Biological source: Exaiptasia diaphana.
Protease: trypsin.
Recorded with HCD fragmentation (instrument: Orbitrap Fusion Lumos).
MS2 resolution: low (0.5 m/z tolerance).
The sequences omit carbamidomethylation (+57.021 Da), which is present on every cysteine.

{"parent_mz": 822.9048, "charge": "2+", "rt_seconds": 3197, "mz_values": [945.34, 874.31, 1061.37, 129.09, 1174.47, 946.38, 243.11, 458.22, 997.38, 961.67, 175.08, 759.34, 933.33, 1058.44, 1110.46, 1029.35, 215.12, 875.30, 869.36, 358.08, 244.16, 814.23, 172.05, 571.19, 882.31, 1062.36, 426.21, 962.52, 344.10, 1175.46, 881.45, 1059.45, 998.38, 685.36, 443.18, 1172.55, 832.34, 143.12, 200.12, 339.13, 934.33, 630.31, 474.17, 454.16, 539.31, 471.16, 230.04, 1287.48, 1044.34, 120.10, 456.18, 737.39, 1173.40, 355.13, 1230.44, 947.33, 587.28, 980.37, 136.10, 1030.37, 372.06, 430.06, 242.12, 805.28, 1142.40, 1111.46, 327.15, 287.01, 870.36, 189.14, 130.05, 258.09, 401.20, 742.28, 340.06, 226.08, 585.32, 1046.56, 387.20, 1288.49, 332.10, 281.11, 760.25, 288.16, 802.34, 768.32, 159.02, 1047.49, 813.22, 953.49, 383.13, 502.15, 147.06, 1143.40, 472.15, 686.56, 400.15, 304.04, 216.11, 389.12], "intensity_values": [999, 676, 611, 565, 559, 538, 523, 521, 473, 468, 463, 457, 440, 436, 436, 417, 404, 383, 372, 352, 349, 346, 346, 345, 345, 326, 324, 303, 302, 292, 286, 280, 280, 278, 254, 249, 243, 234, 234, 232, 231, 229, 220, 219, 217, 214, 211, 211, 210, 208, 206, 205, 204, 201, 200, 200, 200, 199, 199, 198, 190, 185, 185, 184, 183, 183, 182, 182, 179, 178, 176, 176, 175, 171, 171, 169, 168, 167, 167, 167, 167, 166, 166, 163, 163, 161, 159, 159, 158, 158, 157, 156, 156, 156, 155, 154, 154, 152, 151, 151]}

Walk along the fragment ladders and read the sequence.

In neutral form, the 2+ precursor at m/z 822.9048 has a mass of 1643.795 Da.

Series: y; read from: C-terminus; start: water plus a proton (19.018):
y1 175.08: +156.06 = R
y2 304.04: +128.96 = E
y3 401.20: +97.16 = P
y4 458.22: +57.02 = G
y5 571.19: +112.97 = L/I
y6 685.36: +114.17 = N
y7 832.34: +146.98 = possibly F, or M(+15.99)
y8 933.33: +100.99 = T
y9 1061.37: +128.04 = K/Q
y10 1174.47: +113.10 = L/I
y11 1287.48: +113.01 = L/I
Spacing between the final y ion and MH+: 357.32 = an open gap

Stepping through the b ions from the N-terminus, beginning from a proton (1.007):
b? 129.09: +128.08 = tentatively K/Q, or A + G, order unknown
b? 243.11: +114.02 = N
b? 358.08: +114.97 = D
b? 471.16: +113.08 = L/I
b? 813.22: +342.06 = tentatively R + W, order unknown

So far the sequence reads (128.08 Da)NDLL(K/Q)T(146.98 Da)NLGPER, with masses in place of the unread parts. Read L as L or I.

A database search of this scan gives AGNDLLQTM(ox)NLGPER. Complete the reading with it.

AG accounts for the 128.08 gap (calc. 128.059).
M(ox) accounts for the 146.98 gap (calc. 147.035).
Whole peptide: calculated 1643.794 Da, measured 1643.795.

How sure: confident
Fragment assignments:
* 129.09 = b2
* 175.08 = y1
* 215.12 = a3
* 226.08 = b3-NH3
* 243.11 = b3
* 304.04 = y2
* 358.08 = b4
* 383.13 = y3-H2O
* 401.20 = y3
* 443.18 = a5
* 454.16 = b5-NH3
* 458.22 = y4
* 471.16 = b5
* 571.19 = y5
* 685.36 = y6
* 759.34 = y13++
* 813.22 = b8
* 814.23 = precursor-H2O++
* 832.34 = y7
* 933.33 = y8
* 934.33 = y8 isotope
* 1061.37 = y9
* 1062.36 = y9 isotope
* 1174.47 = y10
* 1175.46 = y10 isotope
* 1287.48 = y11
* 1288.49 = y11 isotope